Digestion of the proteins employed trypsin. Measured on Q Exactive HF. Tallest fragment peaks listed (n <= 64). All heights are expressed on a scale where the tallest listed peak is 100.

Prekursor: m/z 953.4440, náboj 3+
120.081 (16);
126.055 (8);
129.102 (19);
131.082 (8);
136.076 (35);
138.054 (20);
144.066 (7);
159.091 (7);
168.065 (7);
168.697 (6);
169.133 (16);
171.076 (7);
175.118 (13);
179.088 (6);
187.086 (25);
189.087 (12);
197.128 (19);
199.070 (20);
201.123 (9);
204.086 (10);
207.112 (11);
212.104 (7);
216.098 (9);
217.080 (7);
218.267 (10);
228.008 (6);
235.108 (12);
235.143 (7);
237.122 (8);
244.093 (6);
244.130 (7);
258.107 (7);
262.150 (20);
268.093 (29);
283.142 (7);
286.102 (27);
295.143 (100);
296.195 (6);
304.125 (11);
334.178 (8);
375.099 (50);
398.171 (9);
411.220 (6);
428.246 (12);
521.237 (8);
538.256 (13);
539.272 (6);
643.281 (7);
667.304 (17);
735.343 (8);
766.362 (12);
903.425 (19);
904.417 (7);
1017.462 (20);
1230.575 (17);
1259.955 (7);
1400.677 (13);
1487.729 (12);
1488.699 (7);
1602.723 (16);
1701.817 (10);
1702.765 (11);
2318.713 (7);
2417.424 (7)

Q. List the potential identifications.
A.
#1 DTSAGAGTYAYVVDSGINVNHVEFESR (very high)

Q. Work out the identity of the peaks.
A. y1 at 175.12 | y2 at 262.15 | y4 at 538.26 | y5 at 667.30 | y6 at 766.36 | y7 at 903.43 | y8 at 1017.46 | y10 at 1230.58 | y12 at 1400.68 | y13 at 1487.73 | y14 at 1602.72 | y15 at 1701.82 | b2 at 217.08 | y4-NH3 at 521.24 | y13-H2O²⁺ at 735.34 | b2-H2O at 199.07 | b3-H2O at 286.10 | a2 at 189.09 | int(SAG) at 216.10 | imm(F) at 120.08 | imm(Y) at 136.08

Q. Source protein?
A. Alkaline protease 1 (alp1, P28296, Aspergillus fumigatus), residues 149 to 175.

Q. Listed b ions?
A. b2.

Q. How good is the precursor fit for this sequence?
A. -1.9 ppm, based on a calculated m/z of 953.4458.

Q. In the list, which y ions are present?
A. y1, y2, y4, y5, y6, y7, y8, y10, y12, y13, y14 and y15.